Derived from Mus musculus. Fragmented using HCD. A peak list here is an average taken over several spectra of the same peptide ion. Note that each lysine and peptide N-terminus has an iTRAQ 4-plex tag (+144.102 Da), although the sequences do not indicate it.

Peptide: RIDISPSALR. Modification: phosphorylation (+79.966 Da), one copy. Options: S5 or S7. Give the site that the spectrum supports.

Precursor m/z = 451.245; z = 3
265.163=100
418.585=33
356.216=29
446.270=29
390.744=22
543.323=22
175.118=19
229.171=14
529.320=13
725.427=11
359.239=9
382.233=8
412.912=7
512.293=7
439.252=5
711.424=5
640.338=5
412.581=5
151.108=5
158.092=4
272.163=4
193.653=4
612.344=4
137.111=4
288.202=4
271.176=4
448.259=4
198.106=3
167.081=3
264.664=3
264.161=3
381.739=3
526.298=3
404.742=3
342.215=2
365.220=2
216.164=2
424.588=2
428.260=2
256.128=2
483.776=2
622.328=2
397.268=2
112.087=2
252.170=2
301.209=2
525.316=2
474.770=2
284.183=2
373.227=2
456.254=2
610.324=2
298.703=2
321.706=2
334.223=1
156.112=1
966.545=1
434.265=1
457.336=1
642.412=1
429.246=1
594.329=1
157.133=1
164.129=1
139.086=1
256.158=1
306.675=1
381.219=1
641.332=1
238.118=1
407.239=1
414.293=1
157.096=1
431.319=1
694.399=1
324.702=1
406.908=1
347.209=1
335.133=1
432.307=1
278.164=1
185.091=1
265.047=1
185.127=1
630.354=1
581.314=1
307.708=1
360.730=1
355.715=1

The ion evidence from y5²⁺ at 272.163, y4 at 446.270 and y5 at 543.323 matches a modified S5 and not a modification on S7. site: S5 | peptide: RIDIS[Phospho]PSALR.

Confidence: very strong, 99%
Peak assignments: 265.163 = b3²⁺, 418.585 = prec-H3PO4³⁺, 356.216 = b5-H3PO4²⁺, 446.270 = y4, 543.323 = y5, 175.118 = y1, 529.320 = b3, 725.427 = y7-H3PO4, 359.239 = y3, 512.293 = b3-NH3, 711.424 = b5-H3PO4, 151.108 = b1²⁺, 158.092 = y1-NH3, 272.163 = y5²⁺, 612.344 = y6-H3PO4, 288.202 = y2, 271.176 = y2-NH3, 448.259 = b7-H3PO4²⁺, 167.081 = int. PS-H2O, 526.298 = y5-NH3, 404.742 = b6-H3PO4²⁺, 342.215 = y3-NH3, 428.260 = y4-H2O, 256.128 = int. PSA, 483.776 = b8-H3PO4²⁺, 397.268 = b2-NH3, 112.087 = imm(R-NH3), 301.209 = b1, 525.316 = y5-H2O, 321.706 = b4²⁺, 966.545 = b8-H3PO4, 429.246 = y4-NH3, 157.133 = int. AL-CO, 256.158 = b3-H2O²⁺, 306.675 = y6-H3PO4²⁺, 238.118 = int. PSA-H2O, 414.293 = b2, 157.096 = int. PS-CO, 185.091 = int. PS, 185.127 = int. AL